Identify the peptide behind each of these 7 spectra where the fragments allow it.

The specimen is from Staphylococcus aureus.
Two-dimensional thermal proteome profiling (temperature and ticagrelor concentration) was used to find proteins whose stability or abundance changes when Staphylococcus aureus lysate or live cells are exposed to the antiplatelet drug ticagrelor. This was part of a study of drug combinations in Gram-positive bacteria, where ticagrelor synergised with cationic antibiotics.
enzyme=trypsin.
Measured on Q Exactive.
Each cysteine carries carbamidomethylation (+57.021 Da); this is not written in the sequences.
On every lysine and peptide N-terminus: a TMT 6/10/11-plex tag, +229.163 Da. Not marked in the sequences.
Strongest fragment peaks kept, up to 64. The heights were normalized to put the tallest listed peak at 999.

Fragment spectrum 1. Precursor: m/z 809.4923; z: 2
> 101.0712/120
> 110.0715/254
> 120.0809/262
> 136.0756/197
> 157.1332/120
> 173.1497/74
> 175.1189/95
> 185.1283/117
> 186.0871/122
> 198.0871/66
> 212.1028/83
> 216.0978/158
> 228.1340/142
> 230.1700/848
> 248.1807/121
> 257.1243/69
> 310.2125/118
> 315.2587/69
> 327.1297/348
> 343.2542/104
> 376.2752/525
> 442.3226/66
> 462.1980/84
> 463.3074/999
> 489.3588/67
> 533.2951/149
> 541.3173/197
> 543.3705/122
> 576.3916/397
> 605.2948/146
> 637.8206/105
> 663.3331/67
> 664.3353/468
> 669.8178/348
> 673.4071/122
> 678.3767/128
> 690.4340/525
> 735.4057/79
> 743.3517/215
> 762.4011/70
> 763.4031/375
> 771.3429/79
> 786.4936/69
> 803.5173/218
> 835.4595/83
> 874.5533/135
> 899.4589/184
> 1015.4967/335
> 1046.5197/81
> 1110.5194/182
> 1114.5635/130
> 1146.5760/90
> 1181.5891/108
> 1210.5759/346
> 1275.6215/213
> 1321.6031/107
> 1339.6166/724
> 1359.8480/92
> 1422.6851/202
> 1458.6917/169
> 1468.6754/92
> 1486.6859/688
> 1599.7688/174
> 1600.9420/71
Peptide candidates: none found

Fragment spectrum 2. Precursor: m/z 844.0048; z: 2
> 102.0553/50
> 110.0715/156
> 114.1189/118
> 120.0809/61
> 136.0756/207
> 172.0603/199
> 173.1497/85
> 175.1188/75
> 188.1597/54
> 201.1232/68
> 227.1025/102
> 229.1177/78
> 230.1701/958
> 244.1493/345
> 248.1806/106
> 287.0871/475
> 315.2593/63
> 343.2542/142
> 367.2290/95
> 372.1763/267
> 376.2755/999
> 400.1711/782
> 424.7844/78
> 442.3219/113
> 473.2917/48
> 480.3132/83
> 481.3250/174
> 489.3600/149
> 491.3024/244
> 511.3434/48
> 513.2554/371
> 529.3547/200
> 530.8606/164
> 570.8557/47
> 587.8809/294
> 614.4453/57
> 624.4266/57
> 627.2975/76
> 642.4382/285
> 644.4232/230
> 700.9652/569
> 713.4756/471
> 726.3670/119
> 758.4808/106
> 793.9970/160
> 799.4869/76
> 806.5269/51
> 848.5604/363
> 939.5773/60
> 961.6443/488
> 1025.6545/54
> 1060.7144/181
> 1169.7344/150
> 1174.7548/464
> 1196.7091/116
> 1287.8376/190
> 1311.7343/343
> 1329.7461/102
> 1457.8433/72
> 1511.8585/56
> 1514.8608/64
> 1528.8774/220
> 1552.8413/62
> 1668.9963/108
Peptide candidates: not identified

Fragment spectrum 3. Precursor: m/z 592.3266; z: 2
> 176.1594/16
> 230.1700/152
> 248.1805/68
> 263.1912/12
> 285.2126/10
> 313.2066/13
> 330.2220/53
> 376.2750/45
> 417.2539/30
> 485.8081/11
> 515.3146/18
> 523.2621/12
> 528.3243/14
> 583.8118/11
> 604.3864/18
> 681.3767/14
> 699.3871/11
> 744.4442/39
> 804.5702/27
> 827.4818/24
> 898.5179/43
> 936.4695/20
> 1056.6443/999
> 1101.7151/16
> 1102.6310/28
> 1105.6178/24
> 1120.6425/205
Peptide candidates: no reliable match

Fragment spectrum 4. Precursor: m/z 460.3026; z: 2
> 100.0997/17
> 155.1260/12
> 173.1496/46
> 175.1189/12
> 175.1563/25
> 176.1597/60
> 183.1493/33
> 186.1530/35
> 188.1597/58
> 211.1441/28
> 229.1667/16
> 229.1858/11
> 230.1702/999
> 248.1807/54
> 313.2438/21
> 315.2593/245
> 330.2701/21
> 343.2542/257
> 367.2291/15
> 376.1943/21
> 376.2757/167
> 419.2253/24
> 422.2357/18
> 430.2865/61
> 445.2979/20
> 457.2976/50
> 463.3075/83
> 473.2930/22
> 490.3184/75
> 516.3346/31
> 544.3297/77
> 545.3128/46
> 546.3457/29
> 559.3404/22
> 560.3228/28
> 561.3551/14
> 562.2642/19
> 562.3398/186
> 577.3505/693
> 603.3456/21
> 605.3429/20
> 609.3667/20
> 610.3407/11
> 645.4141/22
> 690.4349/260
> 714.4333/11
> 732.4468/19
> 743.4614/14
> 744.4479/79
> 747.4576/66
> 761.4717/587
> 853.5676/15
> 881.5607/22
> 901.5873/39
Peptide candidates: no peptide assigned

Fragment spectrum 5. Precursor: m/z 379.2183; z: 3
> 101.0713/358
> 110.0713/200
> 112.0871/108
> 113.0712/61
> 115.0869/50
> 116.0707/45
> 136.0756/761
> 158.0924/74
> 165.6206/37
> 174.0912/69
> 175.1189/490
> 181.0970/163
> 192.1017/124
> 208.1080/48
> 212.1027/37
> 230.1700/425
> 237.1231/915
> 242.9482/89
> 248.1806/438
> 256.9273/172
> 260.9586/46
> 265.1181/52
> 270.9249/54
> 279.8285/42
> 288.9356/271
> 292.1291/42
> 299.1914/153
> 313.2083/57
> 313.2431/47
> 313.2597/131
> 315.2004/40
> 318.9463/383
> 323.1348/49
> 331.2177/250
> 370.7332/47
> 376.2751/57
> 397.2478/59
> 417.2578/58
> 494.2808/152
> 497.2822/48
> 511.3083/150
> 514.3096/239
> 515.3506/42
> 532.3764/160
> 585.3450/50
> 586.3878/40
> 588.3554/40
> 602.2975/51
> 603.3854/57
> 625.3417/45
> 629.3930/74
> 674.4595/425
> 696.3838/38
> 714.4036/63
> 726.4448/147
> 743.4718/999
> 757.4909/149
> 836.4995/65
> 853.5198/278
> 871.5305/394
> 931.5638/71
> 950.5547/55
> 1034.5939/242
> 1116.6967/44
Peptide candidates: no reliable match

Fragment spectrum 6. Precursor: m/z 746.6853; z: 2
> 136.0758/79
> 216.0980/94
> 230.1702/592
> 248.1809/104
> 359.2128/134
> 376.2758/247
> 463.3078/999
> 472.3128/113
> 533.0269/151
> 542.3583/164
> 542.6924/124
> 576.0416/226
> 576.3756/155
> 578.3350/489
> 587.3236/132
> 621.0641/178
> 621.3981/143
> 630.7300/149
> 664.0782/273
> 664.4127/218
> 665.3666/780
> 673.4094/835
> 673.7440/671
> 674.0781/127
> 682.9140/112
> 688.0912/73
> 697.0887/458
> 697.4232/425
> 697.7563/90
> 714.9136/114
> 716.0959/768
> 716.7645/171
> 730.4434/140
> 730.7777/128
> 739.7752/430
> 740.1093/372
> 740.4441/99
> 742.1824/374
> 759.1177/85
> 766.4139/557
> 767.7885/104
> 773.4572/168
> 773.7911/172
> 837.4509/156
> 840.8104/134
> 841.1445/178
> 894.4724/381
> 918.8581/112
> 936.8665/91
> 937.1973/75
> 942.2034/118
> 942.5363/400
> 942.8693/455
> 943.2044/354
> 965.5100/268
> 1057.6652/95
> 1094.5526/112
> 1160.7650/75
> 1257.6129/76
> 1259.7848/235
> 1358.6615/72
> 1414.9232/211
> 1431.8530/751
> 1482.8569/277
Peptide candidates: not identified

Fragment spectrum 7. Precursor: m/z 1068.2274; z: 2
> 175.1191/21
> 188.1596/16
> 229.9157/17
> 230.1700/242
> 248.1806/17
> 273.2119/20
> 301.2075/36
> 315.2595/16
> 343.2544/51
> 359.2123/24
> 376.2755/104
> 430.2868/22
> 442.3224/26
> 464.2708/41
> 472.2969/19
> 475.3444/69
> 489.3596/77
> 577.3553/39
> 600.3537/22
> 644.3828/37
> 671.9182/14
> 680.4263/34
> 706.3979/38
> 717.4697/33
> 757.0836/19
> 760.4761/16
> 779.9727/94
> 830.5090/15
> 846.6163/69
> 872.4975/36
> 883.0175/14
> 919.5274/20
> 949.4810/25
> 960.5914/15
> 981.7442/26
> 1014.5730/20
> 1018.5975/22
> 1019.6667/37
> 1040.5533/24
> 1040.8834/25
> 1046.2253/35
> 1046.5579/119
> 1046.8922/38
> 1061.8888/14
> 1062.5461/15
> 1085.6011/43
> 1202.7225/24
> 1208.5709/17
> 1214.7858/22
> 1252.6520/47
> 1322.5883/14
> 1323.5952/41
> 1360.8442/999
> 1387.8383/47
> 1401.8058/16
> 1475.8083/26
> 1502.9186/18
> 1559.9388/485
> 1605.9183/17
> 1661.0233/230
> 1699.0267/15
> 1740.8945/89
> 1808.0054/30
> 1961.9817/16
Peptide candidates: unknown